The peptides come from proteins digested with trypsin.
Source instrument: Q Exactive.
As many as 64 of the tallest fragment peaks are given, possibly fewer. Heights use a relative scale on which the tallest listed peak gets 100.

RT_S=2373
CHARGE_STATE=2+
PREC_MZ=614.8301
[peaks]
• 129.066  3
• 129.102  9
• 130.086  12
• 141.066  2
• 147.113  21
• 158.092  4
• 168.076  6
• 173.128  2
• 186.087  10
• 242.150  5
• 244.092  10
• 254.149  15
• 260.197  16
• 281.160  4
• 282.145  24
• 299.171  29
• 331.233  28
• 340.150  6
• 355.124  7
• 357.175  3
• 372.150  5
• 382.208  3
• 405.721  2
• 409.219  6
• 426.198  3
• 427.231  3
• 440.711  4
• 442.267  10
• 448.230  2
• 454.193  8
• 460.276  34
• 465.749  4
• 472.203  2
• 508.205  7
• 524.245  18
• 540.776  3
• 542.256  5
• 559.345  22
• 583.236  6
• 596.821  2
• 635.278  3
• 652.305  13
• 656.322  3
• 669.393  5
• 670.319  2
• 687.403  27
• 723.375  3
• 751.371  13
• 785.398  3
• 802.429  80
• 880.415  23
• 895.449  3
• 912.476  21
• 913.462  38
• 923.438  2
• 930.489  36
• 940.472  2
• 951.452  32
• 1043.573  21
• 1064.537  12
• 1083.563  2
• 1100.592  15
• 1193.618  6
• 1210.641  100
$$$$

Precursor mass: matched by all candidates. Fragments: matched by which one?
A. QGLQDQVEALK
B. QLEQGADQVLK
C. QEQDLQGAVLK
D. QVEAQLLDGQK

Candidate A: QGLQDQVEALK. Matched b and y ions stand at 16 for A, 4 for B, 3 for C and 3 for D.

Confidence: 0.99
Ions assigned:
y1 +K	147.113
y2 +L	260.197
y3 +A	331.233
y4 +E	460.276
y5 +V	559.345
y6 +Q	687.403
y7 +D	802.429
y8 +Q	930.489
y8²⁺	465.749
y9 +L	1043.573
y10 +G	1100.592
b2 +QG	186.087
b3 +L	299.171
b4 +Q	427.231
b5 +D	542.256
b6 +Q	670.319
y1-H2O	129.102
y1-NH3	130.086
y4-H2O	442.267
y6-H2O	669.393
y7-NH3	785.398
y8-H2O	912.476
y8-NH3	913.462
y10-NH3	1083.563
b2-H2O	168.076
b3-H2O	281.160
b3-NH3	282.145
b4-H2O	409.219
b5-H2O	524.245
b6-H2O	652.305
b7-H2O	751.371
b8-H2O	880.415
b9-H2O	951.452
b10-H2O	1064.537
a2	158.092
LQ internal	242.150
QD internal	244.092
LQD internal	357.175
QDQ internal	372.150
DQVE internal	472.203